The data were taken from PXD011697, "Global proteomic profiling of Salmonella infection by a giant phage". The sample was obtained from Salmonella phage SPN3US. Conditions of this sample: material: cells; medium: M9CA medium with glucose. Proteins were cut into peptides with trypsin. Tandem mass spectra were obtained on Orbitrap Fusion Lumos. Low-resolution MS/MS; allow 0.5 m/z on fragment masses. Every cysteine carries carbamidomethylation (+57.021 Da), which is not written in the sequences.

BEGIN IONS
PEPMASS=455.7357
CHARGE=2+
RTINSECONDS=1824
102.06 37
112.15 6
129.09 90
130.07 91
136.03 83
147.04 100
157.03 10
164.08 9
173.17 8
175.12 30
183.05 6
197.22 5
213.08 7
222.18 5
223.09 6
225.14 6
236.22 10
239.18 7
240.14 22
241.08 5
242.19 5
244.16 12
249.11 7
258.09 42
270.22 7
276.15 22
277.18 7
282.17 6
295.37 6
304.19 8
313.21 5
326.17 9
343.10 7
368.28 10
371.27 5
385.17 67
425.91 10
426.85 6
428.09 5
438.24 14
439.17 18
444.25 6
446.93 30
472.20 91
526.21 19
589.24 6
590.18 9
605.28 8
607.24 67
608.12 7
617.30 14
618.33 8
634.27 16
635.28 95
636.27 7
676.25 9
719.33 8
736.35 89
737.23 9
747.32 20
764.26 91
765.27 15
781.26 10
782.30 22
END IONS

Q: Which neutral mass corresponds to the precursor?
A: 909.457 Da, i.e. (m/z − 1.00728) × 2.

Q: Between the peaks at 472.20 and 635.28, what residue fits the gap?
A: Spacing 163.08 -> tyrosine (Y), residue mass 163.06.

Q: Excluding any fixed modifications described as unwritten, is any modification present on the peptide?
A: Negative.

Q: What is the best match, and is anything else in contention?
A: RLDSYEK [almost certain, 99%]

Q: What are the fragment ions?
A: 147.04 (y1) | 276.15 (y2) | 439.17 (y3) | 526.21 (y4) | 270.22 (b2) | 385.17 (b3) | 472.20 (b4) | 635.28 (b5) | 764.26 (b6) | 130.07 (y1-NH3) | 258.09 (y2-H2O) | 368.28 (b3-NH3) | 617.30 (b5-H2O) | 747.32 (b6-NH3) | 129.09 (a1) | 242.19 (a2) | 444.25 (a4) | 446.93 (precursor-H2O++) | 136.03 (immonium Y) | 636.27 (b5 iso1) | 765.27 (b6 iso1)

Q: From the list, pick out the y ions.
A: y1, y2, y3 and y4.

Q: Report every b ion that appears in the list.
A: b2, b3, b4, b5 and b6.